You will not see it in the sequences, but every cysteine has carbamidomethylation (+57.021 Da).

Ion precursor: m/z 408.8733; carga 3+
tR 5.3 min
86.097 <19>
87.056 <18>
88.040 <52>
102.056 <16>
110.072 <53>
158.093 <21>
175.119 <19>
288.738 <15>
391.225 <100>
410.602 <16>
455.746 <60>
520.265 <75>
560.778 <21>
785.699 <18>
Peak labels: 175.119 is y1 +R, 391.225 is y6²⁺, 455.746 is y7²⁺ +E, 520.265 is y8²⁺ +E, 87.056 is a1, 158.093 is a2, 86.097 is imm(L/I), 102.056 is imm(E), 110.072 is imm(H)
Ranked matches:
  NAEEHEALRR (confidence 0.90)
Elemental formula: C49H81N19O18; Error: -2.1 ppm; Share of listed intensity explained: 76%; Cleavages seen: 4 of 9; Source protein: Endolytic murein transglycosylase (agmT, Q1CXZ8); Species: Myxococcus xanthus; Neutral mass: 1223.598 Da; Stretches of unproven order: N1-A2, H5-R9

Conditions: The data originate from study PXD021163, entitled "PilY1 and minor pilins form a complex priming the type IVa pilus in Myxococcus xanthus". Species of origin: Myxococcus xanthus DK 1622. Sample conditions: strain: DK1622 derivative. Digested with trypsin. Instrument for these spectra: Q Exactive.